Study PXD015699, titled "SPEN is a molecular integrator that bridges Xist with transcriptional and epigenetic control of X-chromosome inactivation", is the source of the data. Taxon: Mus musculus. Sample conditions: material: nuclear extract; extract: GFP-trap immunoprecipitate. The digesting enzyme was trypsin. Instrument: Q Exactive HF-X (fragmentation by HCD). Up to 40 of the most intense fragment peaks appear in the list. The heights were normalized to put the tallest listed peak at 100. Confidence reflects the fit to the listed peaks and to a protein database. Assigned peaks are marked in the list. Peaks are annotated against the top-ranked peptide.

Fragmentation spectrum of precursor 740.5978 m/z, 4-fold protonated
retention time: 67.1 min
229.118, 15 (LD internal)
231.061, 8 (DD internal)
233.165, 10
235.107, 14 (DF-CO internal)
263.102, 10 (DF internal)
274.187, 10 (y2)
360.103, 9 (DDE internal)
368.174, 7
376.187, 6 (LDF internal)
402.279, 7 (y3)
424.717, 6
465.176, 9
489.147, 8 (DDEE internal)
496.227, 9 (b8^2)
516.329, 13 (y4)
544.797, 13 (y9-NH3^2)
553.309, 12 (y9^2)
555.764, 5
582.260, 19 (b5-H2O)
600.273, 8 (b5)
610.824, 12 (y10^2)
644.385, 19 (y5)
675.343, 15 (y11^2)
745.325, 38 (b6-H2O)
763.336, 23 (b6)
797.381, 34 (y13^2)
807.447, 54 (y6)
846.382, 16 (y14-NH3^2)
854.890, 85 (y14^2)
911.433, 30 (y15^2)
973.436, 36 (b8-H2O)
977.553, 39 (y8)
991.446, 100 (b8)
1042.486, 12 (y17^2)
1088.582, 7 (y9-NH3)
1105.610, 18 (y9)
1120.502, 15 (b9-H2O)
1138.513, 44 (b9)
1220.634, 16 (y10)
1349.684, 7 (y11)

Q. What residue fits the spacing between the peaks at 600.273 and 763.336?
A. Observed difference: 163.063. Matching residue: tyrosine (Y). Residue mass: 163.063.

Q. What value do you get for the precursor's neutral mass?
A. Neutral mass: 2958.362 Da; formula: (m/z − 1.00728) × 4.

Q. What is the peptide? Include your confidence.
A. {"EAQRDYLDFLDDEEDQGIYQNKVR": "confident, 99%"}